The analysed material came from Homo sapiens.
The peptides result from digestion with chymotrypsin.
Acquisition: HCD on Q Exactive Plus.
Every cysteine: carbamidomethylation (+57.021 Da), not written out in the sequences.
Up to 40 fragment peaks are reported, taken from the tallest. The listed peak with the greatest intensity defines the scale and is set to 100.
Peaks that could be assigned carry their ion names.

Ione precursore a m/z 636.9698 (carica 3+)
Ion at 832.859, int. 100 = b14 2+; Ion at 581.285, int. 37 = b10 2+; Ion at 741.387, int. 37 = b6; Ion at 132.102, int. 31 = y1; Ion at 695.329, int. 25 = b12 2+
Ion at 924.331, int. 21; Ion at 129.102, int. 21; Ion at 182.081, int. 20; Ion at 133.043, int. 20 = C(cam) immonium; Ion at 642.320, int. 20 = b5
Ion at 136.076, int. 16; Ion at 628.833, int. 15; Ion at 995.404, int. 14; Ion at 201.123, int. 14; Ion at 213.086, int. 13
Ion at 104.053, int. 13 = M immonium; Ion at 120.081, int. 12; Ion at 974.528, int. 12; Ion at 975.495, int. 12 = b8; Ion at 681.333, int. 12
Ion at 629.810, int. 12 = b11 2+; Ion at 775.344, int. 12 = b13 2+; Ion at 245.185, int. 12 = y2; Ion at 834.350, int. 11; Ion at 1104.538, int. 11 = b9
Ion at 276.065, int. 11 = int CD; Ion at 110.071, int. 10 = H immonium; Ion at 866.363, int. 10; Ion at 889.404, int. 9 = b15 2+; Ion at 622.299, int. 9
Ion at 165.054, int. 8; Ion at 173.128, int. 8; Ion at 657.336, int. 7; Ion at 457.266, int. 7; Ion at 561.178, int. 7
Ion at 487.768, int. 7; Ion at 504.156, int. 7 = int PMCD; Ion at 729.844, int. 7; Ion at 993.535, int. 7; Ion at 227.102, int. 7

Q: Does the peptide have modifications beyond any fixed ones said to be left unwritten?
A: No, none to report.

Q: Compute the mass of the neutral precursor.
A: Take the m/z, subtract 1.00728, multiply what remains by 3, and you get 1907.888 Da.

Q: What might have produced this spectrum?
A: DRLQEVPHEGPMCDLL
Est. probability: 99%

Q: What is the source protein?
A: Serine/threonine-protein phosphatase 2A catalytic subunit alpha isoform (PPP2CA, P67775), residues 184 to 199 (other genes whose proteins hold it: 1).

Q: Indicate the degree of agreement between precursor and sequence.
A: Calculation gives m/z 636.9696, hence an error of +0.3 ppm.

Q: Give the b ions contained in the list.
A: b5, b6, b8, b9, b10, b11, b12, b13, b14 and b15.